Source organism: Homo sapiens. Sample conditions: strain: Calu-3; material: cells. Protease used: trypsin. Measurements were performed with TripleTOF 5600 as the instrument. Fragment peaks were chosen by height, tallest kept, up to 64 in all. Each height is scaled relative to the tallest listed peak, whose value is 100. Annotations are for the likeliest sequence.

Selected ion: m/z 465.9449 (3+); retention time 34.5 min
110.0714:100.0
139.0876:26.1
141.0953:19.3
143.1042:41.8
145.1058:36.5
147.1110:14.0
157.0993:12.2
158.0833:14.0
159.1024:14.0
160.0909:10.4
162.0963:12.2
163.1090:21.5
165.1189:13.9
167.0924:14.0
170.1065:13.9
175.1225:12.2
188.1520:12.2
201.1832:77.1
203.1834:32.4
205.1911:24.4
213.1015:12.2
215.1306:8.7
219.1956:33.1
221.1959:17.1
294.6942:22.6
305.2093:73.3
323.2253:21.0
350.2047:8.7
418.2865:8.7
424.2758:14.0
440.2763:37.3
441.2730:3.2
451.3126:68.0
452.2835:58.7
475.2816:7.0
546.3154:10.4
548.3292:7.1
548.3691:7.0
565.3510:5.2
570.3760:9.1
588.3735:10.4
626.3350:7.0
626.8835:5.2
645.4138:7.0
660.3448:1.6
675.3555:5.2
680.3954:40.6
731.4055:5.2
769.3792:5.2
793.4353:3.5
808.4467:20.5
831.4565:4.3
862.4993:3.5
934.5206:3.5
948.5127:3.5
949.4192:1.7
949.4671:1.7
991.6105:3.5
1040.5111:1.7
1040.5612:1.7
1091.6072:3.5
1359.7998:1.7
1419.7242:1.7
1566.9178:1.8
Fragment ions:
* 451.3126 = y1 +K[iTRAQ8plex]
* 588.3735 = y2 +H
* 294.6942 = y2²⁺
* 831.4565 = y5 +DAG
* 452.2835 = b1 +[iTRAQ8plex]-F
* 680.3954 = b3 +LD
* 808.4467 = b5 +AG
* 350.2047 = y4-NH3²⁺
* 110.0714 = immonium H
* 305.2093 = intact tag
Interpretation: [iTRAQ8plex]-FLDAGHK[iTRAQ8plex] [0.95]
Modified residues: an iTRAQ 8-plex tag on the N-terminus and an iTRAQ 8-plex tag on K7 | Elemental formula: C50[13C]14H102N16[15N]2O16 | Backbone bonds with an ion: 5 of 6 | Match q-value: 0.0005 | Protein: Protein disulfide-isomerase A3 (PDIA3, P30101) | Protein's organism: Homo sapiens